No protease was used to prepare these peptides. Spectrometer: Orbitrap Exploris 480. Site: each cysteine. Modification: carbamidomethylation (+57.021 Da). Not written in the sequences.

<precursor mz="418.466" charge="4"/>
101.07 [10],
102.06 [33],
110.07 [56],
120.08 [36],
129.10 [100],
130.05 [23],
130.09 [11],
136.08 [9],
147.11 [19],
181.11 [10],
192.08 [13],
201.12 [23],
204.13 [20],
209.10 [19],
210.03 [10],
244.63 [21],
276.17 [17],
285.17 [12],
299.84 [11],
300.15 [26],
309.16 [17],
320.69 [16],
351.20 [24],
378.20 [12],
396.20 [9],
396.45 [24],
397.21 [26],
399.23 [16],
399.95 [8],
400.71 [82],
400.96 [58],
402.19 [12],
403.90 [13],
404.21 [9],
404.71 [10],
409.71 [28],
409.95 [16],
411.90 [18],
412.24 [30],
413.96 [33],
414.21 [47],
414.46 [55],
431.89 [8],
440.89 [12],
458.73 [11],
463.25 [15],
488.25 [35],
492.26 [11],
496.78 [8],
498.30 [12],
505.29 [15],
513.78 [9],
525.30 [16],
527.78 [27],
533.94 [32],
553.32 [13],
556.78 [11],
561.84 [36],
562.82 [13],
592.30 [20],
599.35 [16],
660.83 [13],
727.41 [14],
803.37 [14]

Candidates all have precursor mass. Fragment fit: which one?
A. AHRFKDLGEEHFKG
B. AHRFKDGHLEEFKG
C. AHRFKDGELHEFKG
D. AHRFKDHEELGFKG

The answer is A. b and y ion matches: 17 for A, 10 for B, 12 for C and 10 for D.

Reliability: very strong
Annotation:
204.13: y2
351.20: y3
488.25: y4
244.63: y4++
309.16: y5++
803.37: y7
402.19: y7++
458.73: y8++
533.94: y13+++
400.71: y13++++
209.10: b2
320.69: b5++
378.20: b6++
463.25: b8++
527.78: b9++
592.30: b10++
660.83: b11++
440.89: b11+++
300.15: y5-H2O++
181.11: a2
413.96: precursor-H2O++++
414.21: precursor-NH3++++
102.06: immonium E
110.07: immonium H
120.08: immonium F
400.96: y13++++ isotope
414.46: precursor-NH3++++ isotope